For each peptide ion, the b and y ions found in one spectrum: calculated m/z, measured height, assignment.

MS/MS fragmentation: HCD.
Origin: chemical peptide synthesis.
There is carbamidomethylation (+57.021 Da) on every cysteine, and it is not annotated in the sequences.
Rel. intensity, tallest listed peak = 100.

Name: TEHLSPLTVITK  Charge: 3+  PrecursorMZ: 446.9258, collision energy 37
mz: 147.113, int: 37 = y1 / mz: 231.098, int: 4 = b2 / mz: 248.160, int: 100 = y2 / mz: 284.640, int: 5 = b5²⁺
mz: 333.166, int: 17 = b6²⁺ / mz: 361.245, int: 49 = y3 / mz: 368.156, int: 52 = b3 / mz: 386.252, int: 2 = y7²⁺
mz: 440.232, int: 1 = b8²⁺ / mz: 460.313, int: 20 = y4 / mz: 481.241, int: 19 = b4 / mz: 561.361, int: 40 = y5
mz: 568.273, int: 56 = b5 / mz: 665.325, int: 9 = b6 / mz: 674.445, int: 6 = y6 / mz: 771.497, int: 2 = y7
mz: 778.409, int: 4 = b7

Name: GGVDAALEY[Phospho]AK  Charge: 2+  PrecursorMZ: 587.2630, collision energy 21
mz: 147.113, int: 4 = y1 / mz: 214.119, int: 26 = b3 / mz: 218.150, int: 8 = y2 / mz: 329.146, int: 34 = b4
mz: 400.183, int: 40 = b5 / mz: 461.180, int: 27 = y3 / mz: 471.220, int: 39 = b6 / mz: 480.707, int: 8 = y8²⁺
mz: 530.242, int: 22 = y9²⁺ / mz: 558.752, int: 4 = y10²⁺ / mz: 584.304, int: 28 = b7 / mz: 590.222, int: 65 = y4
mz: 703.306, int: 100 = y5 / mz: 713.346, int: 11 = b8 / mz: 774.343, int: 99 = y6 / mz: 845.380, int: 48 = y7
mz: 956.376, int: 5 = b9 / mz: 960.407, int: 82 = y8 / mz: 1027.413, int: 3 = b10

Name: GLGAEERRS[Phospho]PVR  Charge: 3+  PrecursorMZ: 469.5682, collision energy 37
mz: 171.113, int: 48 = b2 / mz: 175.119, int: 69 = y1 / mz: 228.134, int: 23 = b3 / mz: 274.187, int: 3 = y2
mz: 347.673, int: 3 = y5²⁺ / mz: 371.240, int: 100 = y3 / mz: 425.724, int: 11 = y6²⁺ / mz: 428.214, int: 2 = b5
mz: 435.233, int: 8 = b8²⁺ / mz: 490.245, int: 4 = y7²⁺ / mz: 538.238, int: 6 = y4 / mz: 590.285, int: 5 = y9²⁺
mz: 618.796, int: 52 = y10²⁺

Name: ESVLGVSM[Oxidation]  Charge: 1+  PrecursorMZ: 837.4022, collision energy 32
mz: 166.053, int: 26 = y1 / mz: 217.082, int: 6 = b2 / mz: 253.085, int: 100 = y2 / mz: 316.150, int: 22 = b3
mz: 352.154, int: 10 = y3 / mz: 409.175, int: 16 = y4 / mz: 429.234, int: 4 = b4 / mz: 486.256, int: 12 = b5
mz: 522.259, int: 18 = y5 / mz: 585.324, int: 5 = b6

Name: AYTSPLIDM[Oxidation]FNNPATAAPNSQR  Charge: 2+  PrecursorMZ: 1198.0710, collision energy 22
mz: 601.305, int: 100 = y5 / mz: 672.342, int: 56 = y6 / mz: 743.379, int: 19 = y7 / mz: 746.408, int: 12 = b7
mz: 844.427, int: 19 = y8 / mz: 986.981, int: 56 = y18²⁺ / mz: 1012.517, int: 38 = y10 / mz: 1030.497, int: 19 = y19²⁺
mz: 1081.021, int: 6 = y20²⁺ / mz: 1126.560, int: 12 = y11 / mz: 1383.625, int: 19 = b12 / mz: 1534.707, int: 6 = y14
mz: 1649.734, int: 25 = y15 / mz: 1723.800, int: 12 = b16 / mz: 1794.837, int: 25 = b17

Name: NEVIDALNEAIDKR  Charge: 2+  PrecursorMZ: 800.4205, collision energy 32
mz: 175.119, int: 13 = y1 / mz: 244.093, int: 100 = b2 / mz: 303.214, int: 64 = y2 / mz: 343.161, int: 89 = b3
mz: 418.241, int: 9 = y3 / mz: 456.245, int: 6 = b4 / mz: 515.288, int: 5 = y9²⁺ / mz: 531.325, int: 5 = y4
mz: 571.272, int: 4 = b5 / mz: 572.801, int: 5 = y10²⁺ / mz: 602.362, int: 13 = y5 / mz: 629.344, int: 10 = y11²⁺
mz: 642.309, int: 8 = b6 / mz: 678.878, int: 13 = y12²⁺ / mz: 731.405, int: 9 = y6 / mz: 743.399, int: 3 = y13²⁺
mz: 755.393, int: 2 = b7 / mz: 845.448, int: 32 = y7 / mz: 958.532, int: 27 = y8 / mz: 998.479, int: 1 = b9
mz: 1029.569, int: 31 = y9 / mz: 1144.596, int: 64 = y10 / mz: 1257.680, int: 54 = y11 / mz: 1356.748, int: 13 = y12

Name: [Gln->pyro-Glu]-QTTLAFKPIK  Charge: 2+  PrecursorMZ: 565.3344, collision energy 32
mz: 147.113, int: 55 = y1 / mz: 213.087, int: 3 = b2 / mz: 260.197, int: 13 = y2 / mz: 314.135, int: 15 = b3
mz: 352.229, int: 8 = y6²⁺ / mz: 357.250, int: 90 = y3 / mz: 408.771, int: 17 = y7²⁺ / mz: 427.219, int: 55 = b4
mz: 459.295, int: 11 = y8²⁺ / mz: 485.345, int: 31 = y4 / mz: 498.256, int: 41 = b5 / mz: 632.413, int: 58 = y5
mz: 645.324, int: 9 = b6 / mz: 703.450, int: 100 = y6 / mz: 816.534, int: 16 = y7 / mz: 870.472, int: 6 = b8
mz: 917.582, int: 4 = y8 / mz: 983.556, int: 5 = b9